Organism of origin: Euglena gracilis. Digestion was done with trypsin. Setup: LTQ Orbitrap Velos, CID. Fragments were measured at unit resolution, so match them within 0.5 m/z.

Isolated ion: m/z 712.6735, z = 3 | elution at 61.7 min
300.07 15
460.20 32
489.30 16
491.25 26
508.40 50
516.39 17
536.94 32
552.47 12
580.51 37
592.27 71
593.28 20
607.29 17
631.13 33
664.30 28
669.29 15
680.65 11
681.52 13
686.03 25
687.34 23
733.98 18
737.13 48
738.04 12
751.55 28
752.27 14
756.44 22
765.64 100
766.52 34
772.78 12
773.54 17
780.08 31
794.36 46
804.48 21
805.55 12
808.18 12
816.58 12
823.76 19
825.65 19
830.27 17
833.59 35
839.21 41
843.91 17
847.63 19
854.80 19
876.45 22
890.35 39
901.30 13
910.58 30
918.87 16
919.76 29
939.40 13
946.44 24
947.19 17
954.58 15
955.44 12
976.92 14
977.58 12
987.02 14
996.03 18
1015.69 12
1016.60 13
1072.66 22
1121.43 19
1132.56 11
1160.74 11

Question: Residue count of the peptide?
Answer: 19 residues.

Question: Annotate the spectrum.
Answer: 460.20: b(3); 491.25: y(4); 508.40: y(9)++; 536.94: y(10)++; 552.47: b(10)-H2O++; 580.51: y(11)++; 592.27: y(5); 593.28: y(5) isotope; 607.29: b(4); 631.13: y(12)++; 664.30: b(5); 687.34: y(6)-H2O; 737.13: y(14)++; 765.64: y(15)++; 772.78: b(14)++; 804.48: y(7); 805.55: y(7) isotope; 839.21: y(16)++; 876.45: b(7); 918.87: y(17)++; 1015.69: y(9); 1072.66: y(10); 1121.43: b(10)

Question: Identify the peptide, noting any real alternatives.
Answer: IWC[Carbamidomethyl]FGPDTSGPNVITDQTK - very high

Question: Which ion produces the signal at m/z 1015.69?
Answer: The m/z 1015.69 peak is y(9), meaning the last 9 residues (PNVITDQTK), charge 1+.

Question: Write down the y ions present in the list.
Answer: y4, y5, y7, y9, y10, y11, y12, y14, y15, y16 and y17.